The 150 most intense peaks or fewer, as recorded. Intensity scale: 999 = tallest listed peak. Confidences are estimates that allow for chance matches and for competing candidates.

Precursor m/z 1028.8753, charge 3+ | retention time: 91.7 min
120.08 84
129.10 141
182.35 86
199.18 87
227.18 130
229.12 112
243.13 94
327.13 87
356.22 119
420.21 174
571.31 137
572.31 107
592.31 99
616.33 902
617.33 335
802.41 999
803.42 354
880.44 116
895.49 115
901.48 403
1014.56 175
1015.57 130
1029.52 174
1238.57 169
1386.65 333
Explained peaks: 420.21 y4, 616.33 y6, 802.41 y7, 901.48 y8, 1014.56 y9, 227.18 b2, 356.22 b3, 571.31 b5, 895.49 b8, 129.10 y1-H2O, 199.18 a2, 243.13 internal-LE, 572.31 b5 isotope, 617.33 y6 isotope, 803.42 y7 isotope, 1015.57 y9 isotope
Peptide call: ILESQPQVSSATVNLTTETAIVWPVSDAK
Est. probability: 0.90
Next best: -
Modifications: none
Elemental formula: C136H222N34O47
Monoisotopic mass: 3083.6027 Da
Protein match: HMA domain-containing protein (A0A3Q7ER36)
Protein positions: 168-196
Species: Solanum lycopersicum
Observed mass: 3083.604 Da
Order taken from the database: S4-Q5, P6-V8, S9-A20, P24-V25, S26-K29

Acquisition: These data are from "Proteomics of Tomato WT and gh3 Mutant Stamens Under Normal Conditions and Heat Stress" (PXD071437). The sample is from Solanum lycopersicum. The sample: strain: Micro-Tom; material: stamens from 10 mm floral buds. Digestion protease: trypsin. Measurements were performed with Q Exactive as the instrument.